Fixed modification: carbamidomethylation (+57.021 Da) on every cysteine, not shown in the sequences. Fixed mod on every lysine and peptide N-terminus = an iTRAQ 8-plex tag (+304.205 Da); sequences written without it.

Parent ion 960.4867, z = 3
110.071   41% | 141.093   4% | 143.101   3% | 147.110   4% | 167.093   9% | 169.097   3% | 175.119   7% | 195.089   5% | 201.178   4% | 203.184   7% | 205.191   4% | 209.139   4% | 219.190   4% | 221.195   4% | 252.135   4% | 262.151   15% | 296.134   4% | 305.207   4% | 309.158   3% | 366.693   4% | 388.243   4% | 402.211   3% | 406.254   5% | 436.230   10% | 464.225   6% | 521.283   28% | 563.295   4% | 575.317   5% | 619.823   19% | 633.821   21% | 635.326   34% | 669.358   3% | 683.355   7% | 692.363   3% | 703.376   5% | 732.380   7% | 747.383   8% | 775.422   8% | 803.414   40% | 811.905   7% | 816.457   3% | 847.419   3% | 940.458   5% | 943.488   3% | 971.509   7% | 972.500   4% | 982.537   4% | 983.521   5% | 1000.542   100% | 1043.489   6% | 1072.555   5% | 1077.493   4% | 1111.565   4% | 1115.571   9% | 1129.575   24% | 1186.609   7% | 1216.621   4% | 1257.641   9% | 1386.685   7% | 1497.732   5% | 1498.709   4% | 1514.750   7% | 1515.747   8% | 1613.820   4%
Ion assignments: imm. H 110.071; int GH-CO 167.093; int PA 169.097; y1 175.119; int GH 195.089; y2 262.151; int TGH 296.134; b1 406.254; int PATGH 464.225; b2 521.283; int PATGHV 563.295; y5 575.317; b10++ 633.821; b3 635.326; b11++ 683.355; y6 703.376; b4 732.380; b12++ 747.383; a5 775.422; b5 803.414; b13++ 811.905; y7 816.457; b14++ 847.419; b16++ 940.458; b7 971.509; y9-H2O 982.537; y9-NH3 983.521; y9 1000.542; b8 1072.555; b9-H2O 1111.565; y10 1115.571; b9 1129.575; y11 1186.609; y12 1257.641; y13 1386.685; y14-NH3 1497.732; y14 1514.750; y14 iso1 1515.747; y15 1613.820
Suggested sequence: TDNPAPATGHVQEAADPSLQALESR
Assignment confidence: secure
Alternatives: n/a
PTMs: only the fixed ones
Elemental formula: C114[13C]7H195N36[15N]O44
Intensity explained: 80%
Cleavages seen: 20 of 24
Organism: Sus scrofa
Residues whose order the peaks leave open: P6-A7, P17-S18, A21-E23

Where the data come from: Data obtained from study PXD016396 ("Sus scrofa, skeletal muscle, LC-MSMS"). The sample was taken from Sus scrofa domesticus. Proteolysis was carried out with trypsin. Instrument used: Orbitrap Fusion. Fragmentation used: HCD.